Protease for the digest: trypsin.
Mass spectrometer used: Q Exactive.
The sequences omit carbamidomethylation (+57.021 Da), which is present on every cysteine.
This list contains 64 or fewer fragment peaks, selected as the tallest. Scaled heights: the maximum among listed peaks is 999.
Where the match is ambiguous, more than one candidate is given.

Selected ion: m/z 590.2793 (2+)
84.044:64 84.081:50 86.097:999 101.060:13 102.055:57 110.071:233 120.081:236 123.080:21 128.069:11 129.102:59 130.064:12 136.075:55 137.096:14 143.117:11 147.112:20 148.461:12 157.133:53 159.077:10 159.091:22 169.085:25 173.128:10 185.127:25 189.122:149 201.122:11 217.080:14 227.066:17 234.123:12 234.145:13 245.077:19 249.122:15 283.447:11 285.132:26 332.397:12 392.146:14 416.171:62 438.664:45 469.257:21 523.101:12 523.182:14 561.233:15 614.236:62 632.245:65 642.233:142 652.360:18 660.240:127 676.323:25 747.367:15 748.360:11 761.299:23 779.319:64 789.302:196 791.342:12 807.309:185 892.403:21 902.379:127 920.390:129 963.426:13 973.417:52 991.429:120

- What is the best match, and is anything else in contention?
  EDFMHFLAIG (99%)

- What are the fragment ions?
  84.04: imm. E-H2O
86.10: imm. L/I
102.06: a(1)
110.07: imm. H
120.08: imm. F
157.13: internal-LA-CO
185.13: internal-LA
189.12: y(2)
217.08: a(2)
227.07: b(2)-H2O
245.08: b(2)
285.13: internal-HF
392.15: b(3)
416.17: internal-FMH
523.18: b(4)
632.25: a(5)
642.23: b(5)-H2O
660.24: b(5)
779.32: a(6)
789.30: b(6)-H2O
807.31: b(6)
892.40: a(7)
902.38: b(7)-H2O
920.39: b(7)
973.42: b(8)-H2O
991.43: b(8)

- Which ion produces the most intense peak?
  m/z 86.097, ion imm. L/I, the immonium ion of leucine or isoleucine.

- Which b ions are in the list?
  b2, b3, b4, b5, b6, b7 and b8.